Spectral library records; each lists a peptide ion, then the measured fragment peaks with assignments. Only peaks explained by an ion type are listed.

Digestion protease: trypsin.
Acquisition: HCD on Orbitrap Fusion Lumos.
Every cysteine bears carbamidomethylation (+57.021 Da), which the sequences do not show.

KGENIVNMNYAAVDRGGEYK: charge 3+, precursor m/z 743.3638
129.102: 799 (y1-H2O+)
130.087: 224 (y1-NH3+)
136.076: 837 (imm. Y)
147.113: 440 (y1+)
186.124: 109 (b2+)
246.091: 85 (int. NM)
292.166: 88 (y2-H2O+)
310.177: 999 (y2+)
315.167: 109 (b3+)
355.186: 269 (y6++)
405.215: 80 (int. YAAV)
412.184: 143 (b4-NH3+)
497.753: 107 (y9++)
500.749: 96 (b9++)
514.300: 112 (a5+)
525.268: 127 (b5-NH3+)
533.271: 160 (y10++)
542.295: 269 (b5+)
582.281: 234 (b10++)
614.803: 139 (y11++)
641.364: 234 (b6+)
671.824: 90 (y12++)
672.327: 93 (y12++ isotope)
709.366: 106 (y6+)
737.692: 665 (prec-NH3+++)
755.406: 291 (b7+)
794.367: 231 (y14++)
824.393: 204 (y7+)
843.901: 424 (y15++)
886.447: 209 (b8+)
900.443: 118 (y16++)
923.460: 313 (y8+)
951.449: 97 (b18-NH3++)
957.466: 111 (y17++)
959.960: 998 (b18++)
977.477: 85 (y9-NH3+)
994.498: 559 (y9+)
1000.490: 449 (b9+)
1041.492: 283 (b19++)
1050.498: 550 (y19++)
1065.535: 485 (y10+)
1163.553: 84 (b10+)
1228.598: 159 (y11+)
1342.643: 77 (y12+)
Conf.: confident, 99%